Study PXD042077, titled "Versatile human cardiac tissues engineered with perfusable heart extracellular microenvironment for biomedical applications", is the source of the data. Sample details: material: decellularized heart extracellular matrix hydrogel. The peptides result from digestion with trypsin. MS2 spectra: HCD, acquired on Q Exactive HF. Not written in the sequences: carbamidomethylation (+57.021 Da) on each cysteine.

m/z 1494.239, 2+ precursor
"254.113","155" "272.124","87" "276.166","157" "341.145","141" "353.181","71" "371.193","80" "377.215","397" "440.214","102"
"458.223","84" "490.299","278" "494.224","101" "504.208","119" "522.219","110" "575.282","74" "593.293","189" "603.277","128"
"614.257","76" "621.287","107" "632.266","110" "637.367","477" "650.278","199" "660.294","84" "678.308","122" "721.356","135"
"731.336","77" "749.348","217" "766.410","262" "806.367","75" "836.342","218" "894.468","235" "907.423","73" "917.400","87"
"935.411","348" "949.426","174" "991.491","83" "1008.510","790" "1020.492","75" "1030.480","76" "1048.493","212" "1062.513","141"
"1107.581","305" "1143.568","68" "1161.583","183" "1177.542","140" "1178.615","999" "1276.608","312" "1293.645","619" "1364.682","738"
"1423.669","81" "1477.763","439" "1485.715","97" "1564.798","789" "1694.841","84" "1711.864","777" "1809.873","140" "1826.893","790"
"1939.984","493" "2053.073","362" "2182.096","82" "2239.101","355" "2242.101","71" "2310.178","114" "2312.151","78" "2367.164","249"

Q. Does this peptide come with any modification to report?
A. No modifications to list.

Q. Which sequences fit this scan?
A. VPSSSYGAGELLDFSLADAVNQEFLTTR - 0.99

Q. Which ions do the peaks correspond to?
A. int PSS-H2O = 254.113, int PSS = 272.124, y2 = 276.166, b4-H2O = 353.181, b4 = 371.193, y3 = 377.215, b5-H2O = 440.214, b5 = 458.223, y4 = 490.299, int PSSSY = 522.219, a6 = 593.293, b6-H2O = 603.277, b6 = 621.287, y5 = 637.367, b7-H2O = 660.294, b7 = 678.308, a8 = 721.356, b8-H2O = 731.336, b8 = 749.348, y6 = 766.410, b9 = 806.367, y7 = 894.468, b10-H2O = 917.400, b10 = 935.411, y8-NH3 = 991.491, y8 = 1008.510, b11-H2O = 1030.480, b11 = 1048.493, y9 = 1107.581, b12-H2O = 1143.568, b12 = 1161.583, y10 = 1178.615, b13 = 1276.608, y11 = 1293.645, y12 = 1364.682, b14 = 1423.669, y13 = 1477.763, precursor-NH3(2+) = 1485.715, y14 = 1564.798, b17 = 1694.841, y15 = 1711.864, y16 = 1826.893, y17 = 1939.984, y18 = 2053.073, y19 = 2182.096, y21 = 2310.178, y22 = 2367.164

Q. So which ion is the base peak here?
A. The peak at m/z 1178.615 is y10: the last 10 residues (AVNQEFLTTR), charge 1+.